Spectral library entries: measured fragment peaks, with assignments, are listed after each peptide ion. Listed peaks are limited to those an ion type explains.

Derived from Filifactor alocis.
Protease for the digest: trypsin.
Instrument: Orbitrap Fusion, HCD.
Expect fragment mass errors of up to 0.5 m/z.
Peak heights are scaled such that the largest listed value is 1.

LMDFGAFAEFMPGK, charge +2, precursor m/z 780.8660
* {187.1, 0.06} y2-17
* {217.1, 0.46} a2
* {245.1, 0.24} b2
* {301.2, 1.00} y3
* {360.2, 0.13} b3
* {414.2, 0.06} y4-18
* {432.1, 0.20} y4
* {635.3, 0.08} b6
* {690.3, 0.06} y6-18
* {708.4, 0.10} y6
* {853.3, 0.12} b8
* {926.3, 0.28} y8
* {927.3, 0.11} y8 M+1
* {982.3, 0.07} b9
* {997.4, 0.10} y9
* {1054.3, 0.25} y10
* {1201.5, 0.16} y11
* {1202.5, 0.08} y11 M+1
* {1316.5, 0.43} y12
* {1317.5, 0.21} y12 M+1
Assignment confidence: 99%

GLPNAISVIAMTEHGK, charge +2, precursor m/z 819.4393
* {341.2, 0.15} y3
* {453.1, 0.15} b5
* {538.3, 0.11} a6
* {549.3, 0.10} b6-17
* {571.2, 0.11} y5
* {653.4, 0.07} b7
* {702.3, 0.07} y6
* {734.4, 1.00} y14^2+ or b8-18
* {755.4, 0.08} y7-18
* {773.3, 0.28} y7
* {886.4, 0.24} y8
* {887.4, 0.14} y8 M+1
* {985.5, 0.24} y9
* {986.4, 0.15} y9 M+1
* {1072.4, 0.76} y10
* {1073.4, 0.44} y10 M+1
* {1185.5, 0.32} y11
* {1186.5, 0.14} y11 M+1
* {1256.6, 0.07} y12
* {1370.5, 0.11} y13
Assignment confidence: 99%